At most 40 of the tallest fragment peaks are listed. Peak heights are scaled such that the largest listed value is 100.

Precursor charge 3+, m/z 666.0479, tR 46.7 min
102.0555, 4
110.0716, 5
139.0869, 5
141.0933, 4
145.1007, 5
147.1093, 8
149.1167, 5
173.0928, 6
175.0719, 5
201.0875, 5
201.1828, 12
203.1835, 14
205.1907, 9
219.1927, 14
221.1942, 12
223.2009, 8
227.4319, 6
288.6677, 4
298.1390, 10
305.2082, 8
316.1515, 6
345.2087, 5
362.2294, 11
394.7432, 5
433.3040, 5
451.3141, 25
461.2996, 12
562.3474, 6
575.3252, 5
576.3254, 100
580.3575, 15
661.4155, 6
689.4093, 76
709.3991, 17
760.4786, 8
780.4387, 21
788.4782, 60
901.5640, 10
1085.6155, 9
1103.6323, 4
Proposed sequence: [iTRAQ8plex]-GVDLVLN[Deamidated]SLAEEK[iTRAQ8plex] - highly likely, 95%
Elemental formula: C74[13C]14H150N20[15N]2O29 | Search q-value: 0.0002 | Precursor neutral mass: 1995.122 Da | Order not fixed by the main ion series: N7-L9
Peak identities: 102.0555 is imm. E, 173.0928 is internal-AE-CO, 201.0875 is internal-AE, 305.2082 is intact tag, 362.2294 is b1, 433.3040 is a2, 451.3141 is y1, 461.2996 is b2, 562.3474 is y2-H2O, 576.3254 is b3, 580.3575 is y2, 661.4155 is a4, 689.4093 is b4, 709.3991 is y3, 760.4786 is a5, 780.4387 is y4, 788.4782 is b5, 901.5640 is b6, 1085.6155 is b8-H2O

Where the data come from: This sample is of Capra hircus origin. Experimental condition: strain: Anhui white goat; material: ovary; itraq mix: prepubertal and pubertal ovaries. Digestion: trypsin. Instrument used: Q Exactive HF.